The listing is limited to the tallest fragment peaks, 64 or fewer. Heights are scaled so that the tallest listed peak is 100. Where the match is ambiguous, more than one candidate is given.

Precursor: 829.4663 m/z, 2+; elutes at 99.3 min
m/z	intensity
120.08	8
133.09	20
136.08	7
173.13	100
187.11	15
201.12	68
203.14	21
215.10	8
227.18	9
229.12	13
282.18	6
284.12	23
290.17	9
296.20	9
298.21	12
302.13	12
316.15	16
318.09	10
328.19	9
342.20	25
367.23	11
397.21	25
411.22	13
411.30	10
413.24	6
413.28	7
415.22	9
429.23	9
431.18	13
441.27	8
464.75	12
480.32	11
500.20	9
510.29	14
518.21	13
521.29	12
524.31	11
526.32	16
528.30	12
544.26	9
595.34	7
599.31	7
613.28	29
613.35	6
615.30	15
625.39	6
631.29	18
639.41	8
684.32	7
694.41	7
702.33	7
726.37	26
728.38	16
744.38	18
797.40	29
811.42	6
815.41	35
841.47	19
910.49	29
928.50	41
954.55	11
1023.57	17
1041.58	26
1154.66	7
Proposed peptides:
  TVDSDLIALLLDVSIA: secure
Molecular formula: C74H128N16O26
Matched intensity: 68%
Protein: fructose-bisphosphatase (PHG027, Q7WXT9)
Neutral mass: 1656.918 Da
Interpreted peaks:
120.08	8	?
133.09	20	?
136.08	7	?
173.13	100	a2+
187.11	15	int. VS
201.12	68	b2+
203.14	21	y2+
215.10	8	int. VD
227.18	9	int. LI
229.12	13	int. DL
282.18	6	?
284.12	23	int. VDS-H2O
290.17	9	y3+
296.20	9	?
298.21	12	int. LIA
302.13	12	int. VDS
316.15	16	b3+
318.09	10	int. DSD
328.19	9	int. LDV
342.20	25	int. DLI
367.23	11	?
397.21	25	?
411.22	13	?
411.30	10	int. LIAL
413.24	6	int. DLIA
413.28	7	?
415.22	9	int. LDVS
429.23	9	int. SDLI
431.18	13	int. DSDL
441.27	8	int. LLDV
464.75	12	?
480.32	11	?
500.20	9	b5-H2O+
510.29	14	?
518.21	13	b5+
521.29	12	?
524.31	11	?
526.32	16	?
528.30	12	?
544.26	9	?
595.34	7	?
599.31	7	?
613.28	29	b6-H2O+
613.35	6	?
615.30	15	?
625.39	6	?
631.29	18	b6+
639.41	8	?
684.32	7	?
694.41	7	?
702.33	7	?
726.37	26	b7-H2O+
728.38	16	?
744.38	18	b7+
797.40	29	b8-H2O+
811.42	6	?
815.41	35	b8+
841.47	19	?
910.49	29	b9-H2O+
928.50	41	b9+
954.55	11	?
1023.57	17	b10-H2O+
1041.58	26	b10+
1154.66	7	b11+

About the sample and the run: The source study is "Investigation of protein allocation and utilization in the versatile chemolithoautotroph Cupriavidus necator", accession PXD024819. Sample origin: Cupriavidus necator H16. Sample details: strain: H16 (DSM 428); genome: GCA_000009285.2; material: whole cells; setting: chemostat steady state; medium: minimal medium, ammonium limitation (fructose carbon source); dilution rate: 0.20 per hour. The peptides result from digestion with trypsin. Spectra were recorded on Q Exactive HF using HCD fragmentation.